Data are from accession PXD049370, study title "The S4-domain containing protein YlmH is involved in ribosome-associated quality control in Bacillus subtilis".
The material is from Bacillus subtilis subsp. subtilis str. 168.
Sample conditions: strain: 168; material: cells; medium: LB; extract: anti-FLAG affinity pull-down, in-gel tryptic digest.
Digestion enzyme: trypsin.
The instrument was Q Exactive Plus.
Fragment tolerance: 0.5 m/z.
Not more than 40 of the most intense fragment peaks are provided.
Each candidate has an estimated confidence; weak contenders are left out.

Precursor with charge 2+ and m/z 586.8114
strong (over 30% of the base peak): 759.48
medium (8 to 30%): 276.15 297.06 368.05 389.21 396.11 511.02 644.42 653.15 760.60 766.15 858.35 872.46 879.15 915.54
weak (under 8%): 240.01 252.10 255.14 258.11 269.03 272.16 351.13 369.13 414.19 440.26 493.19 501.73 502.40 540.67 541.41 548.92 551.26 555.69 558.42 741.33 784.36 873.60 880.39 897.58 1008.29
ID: EGAGVDAALLEK [0.99]
PTMs: none
Formula: C50H85N13O19
Error: -0.2 ppm
Intensity explained: 58%
From protein: 23S rRNA (guanosine(2553)-2'-O)-methyltransferase RlmP (rlmP, P94538)
Taxon: Bacillus subtilis
Interpreted peaks: y7 (759.48) | b5-H2O (396.11) | y3 (389.21) | y6 (644.42) | b4-H2O (297.06) | y7 13C (760.60) | y9 (915.54) | y2 (276.15) | y8 (858.35) | y4 (502.40) | b5 (414.19) | y7-H2O (741.33) | b9 (784.36) | b3-H2O (240.01)